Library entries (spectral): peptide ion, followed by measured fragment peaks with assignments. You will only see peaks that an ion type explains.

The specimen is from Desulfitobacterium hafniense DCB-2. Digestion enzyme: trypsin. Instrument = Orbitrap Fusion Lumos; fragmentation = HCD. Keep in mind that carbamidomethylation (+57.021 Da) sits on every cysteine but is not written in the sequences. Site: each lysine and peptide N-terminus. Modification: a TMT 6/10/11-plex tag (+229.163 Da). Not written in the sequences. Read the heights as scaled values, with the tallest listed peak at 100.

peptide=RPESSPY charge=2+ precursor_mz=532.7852
BEGIN PEAKS
moz: 136.0763, int: 10, annotation: immonium Y
moz: 182.0815, int: 5, annotation: y1
moz: 230.1711, int: 15, annotation: whole tag
moz: 279.1349, int: 100, annotation: y2
moz: 350.2039, int: 7, annotation: b4 2+
moz: 384.7166, int: 7, annotation: b5-H2O 2+
moz: 386.2736, int: 12, annotation: b1
moz: 393.7206, int: 16, annotation: b5 2+
moz: 433.2415, int: 6, annotation: b6-H2O 2+
moz: 442.2472, int: 9, annotation: b6 2+
moz: 523.7798, int: 5, annotation: p-H2O 2+
moz: 595.3420, int: 22, annotation: b3-NH3
moz: 612.3679, int: 4, annotation: b3
moz: 671.4051, int: 5, annotation: a4
moz: 679.2935, int: 4, annotation: y6
moz: 681.3913, int: 5, annotation: b4-H2O
moz: 682.3740, int: 21, annotation: b4-NH3
moz: 699.4013, int: 5, annotation: b4
moz: 758.4376, int: 29, annotation: a5
moz: 768.4215, int: 10, annotation: b5-H2O
moz: 769.4064, int: 27, annotation: b5-NH3
moz: 786.4323, int: 13, annotation: b5
END PEAKS
Certainty: 95%

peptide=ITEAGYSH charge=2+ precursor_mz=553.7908
BEGIN PEAKS
moz: 102.0554, int: 4, annotation: immonium E
moz: 110.0718, int: 79, annotation: immonium H
moz: 136.0763, int: 28, annotation: immonium Y
moz: 156.0774, int: 100, annotation: y1
moz: 225.0992, int: 24, annotation: y2-H2O
moz: 230.1712, int: 48, annotation: whole tag
moz: 243.1098, int: 32, annotation: y2
moz: 315.2607, int: 14, annotation: a1
moz: 343.2560, int: 18, annotation: b1
moz: 444.3040, int: 9, annotation: b2
moz: 545.3510, int: 6, annotation: a3
moz: 573.3472, int: 32, annotation: b3
moz: 616.3883, int: 6, annotation: a4
moz: 644.3845, int: 22, annotation: b4
moz: 673.4105, int: 4, annotation: a5
moz: 701.4055, int: 68, annotation: b5
moz: 836.4739, int: 25, annotation: a6
moz: 864.4685, int: 22, annotation: b6
moz: 923.5063, int: 7, annotation: a7
moz: 933.4918, int: 5, annotation: b7-H2O
moz: 951.4994, int: 9, annotation: b7
END PEAKS
Certainty: 99%